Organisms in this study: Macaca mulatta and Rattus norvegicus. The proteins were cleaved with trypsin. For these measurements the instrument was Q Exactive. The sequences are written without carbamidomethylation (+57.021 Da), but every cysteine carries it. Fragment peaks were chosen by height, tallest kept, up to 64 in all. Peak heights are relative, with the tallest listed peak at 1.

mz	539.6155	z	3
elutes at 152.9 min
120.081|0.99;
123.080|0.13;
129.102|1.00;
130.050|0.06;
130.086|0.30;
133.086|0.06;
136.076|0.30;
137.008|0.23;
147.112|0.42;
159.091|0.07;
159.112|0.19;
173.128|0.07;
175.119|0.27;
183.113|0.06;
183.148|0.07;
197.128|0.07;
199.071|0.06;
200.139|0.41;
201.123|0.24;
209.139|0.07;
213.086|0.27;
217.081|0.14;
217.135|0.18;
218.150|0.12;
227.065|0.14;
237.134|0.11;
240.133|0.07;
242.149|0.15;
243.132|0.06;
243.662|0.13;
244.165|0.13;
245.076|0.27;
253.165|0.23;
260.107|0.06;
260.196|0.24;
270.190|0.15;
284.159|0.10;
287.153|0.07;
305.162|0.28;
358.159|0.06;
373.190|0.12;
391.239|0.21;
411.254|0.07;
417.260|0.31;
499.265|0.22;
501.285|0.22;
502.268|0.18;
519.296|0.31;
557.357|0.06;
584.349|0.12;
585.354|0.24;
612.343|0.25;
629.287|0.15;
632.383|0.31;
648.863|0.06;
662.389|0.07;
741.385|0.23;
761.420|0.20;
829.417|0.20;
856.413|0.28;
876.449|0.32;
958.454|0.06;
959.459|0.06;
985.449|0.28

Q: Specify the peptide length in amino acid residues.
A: Its length is 13 residues.

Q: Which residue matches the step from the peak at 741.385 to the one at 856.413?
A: The spacing comes out at 115.028. That corresponds to aspartate (D), residue mass 115.027.

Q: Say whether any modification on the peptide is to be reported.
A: No, there is none to report.

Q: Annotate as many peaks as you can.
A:
- 147.11: y1+
- 260.20: y2+
- 391.24: y3+
- 519.30: y4+
- 632.38: y5+
- 761.42: y6+
- 876.45: y7+
- 499.27: b4+
- 612.34: b5+
- 741.39: b6+
- 856.41: b7+
- 985.45: b8+
- 129.10: y1-H2O+
- 130.09: y1-NH3+
- 501.29: y4-H2O+
- 502.27: y4-NH3+
- 200.14: a2+
- 584.35: a5+
- 358.16: int. DLE
- 373.19: int. IQM

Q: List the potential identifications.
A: NIRDLEDEIQMLK (0.99)

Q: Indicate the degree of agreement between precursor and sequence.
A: m/z calculated: 539.6153. Resulting error: +0.4 ppm.

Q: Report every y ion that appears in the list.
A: y1, y2, y3, y4, y5, y6 and y7.

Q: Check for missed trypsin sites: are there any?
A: 1 skipped, after R3.